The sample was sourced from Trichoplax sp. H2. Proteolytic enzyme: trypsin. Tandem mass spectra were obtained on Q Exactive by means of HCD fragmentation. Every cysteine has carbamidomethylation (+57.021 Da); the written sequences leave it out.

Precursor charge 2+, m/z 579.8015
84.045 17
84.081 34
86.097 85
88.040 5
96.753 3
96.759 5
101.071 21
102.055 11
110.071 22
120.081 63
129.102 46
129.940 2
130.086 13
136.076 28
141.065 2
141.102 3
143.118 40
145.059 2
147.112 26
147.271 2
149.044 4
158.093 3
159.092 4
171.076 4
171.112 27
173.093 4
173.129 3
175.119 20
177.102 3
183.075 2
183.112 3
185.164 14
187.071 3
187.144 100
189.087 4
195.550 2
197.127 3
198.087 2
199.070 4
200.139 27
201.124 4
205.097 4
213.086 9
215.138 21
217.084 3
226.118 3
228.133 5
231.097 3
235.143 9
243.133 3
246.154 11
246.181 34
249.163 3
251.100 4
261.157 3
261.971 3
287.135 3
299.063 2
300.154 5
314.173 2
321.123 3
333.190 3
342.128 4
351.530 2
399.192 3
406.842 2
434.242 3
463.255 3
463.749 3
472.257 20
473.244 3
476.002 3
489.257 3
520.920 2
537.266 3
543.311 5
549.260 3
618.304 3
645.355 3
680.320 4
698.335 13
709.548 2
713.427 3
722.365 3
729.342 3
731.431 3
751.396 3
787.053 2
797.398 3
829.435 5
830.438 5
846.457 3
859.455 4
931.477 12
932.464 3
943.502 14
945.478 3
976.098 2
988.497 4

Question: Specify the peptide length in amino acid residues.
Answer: The peptide has 10 residues.

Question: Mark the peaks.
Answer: y1+ (147.112), y2+ (261.157), y5+ (618.304), y7+ (859.455), y8+ (988.497), b2+ (171.112), b3+ (300.154), y1-H2O+ (129.102), y1-NH3+ (130.086), y6-NH3+ (729.342), a2+ (143.118), E-H2O immonium (84.045), K-NH3 immonium (84.081), L/I immonium (86.097), D immonium (88.040), Q immonium (101.071), E immonium (102.055)

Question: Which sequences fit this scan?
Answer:
* AVEIQEDLNK - probable

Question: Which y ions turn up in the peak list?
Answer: y1, y2, y5, y7 and y8.

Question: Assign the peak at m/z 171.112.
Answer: At m/z 171.112: b2+, corresponding to the first 2 residues (AV), charge 1+.

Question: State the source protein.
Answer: Methyltransferase type 11 domain-containing protein (TRIADDRAFT_61143, B3SA59, Trichoplax adhaerens), residues 97 to 106.

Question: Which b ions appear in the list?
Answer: b2 and b3.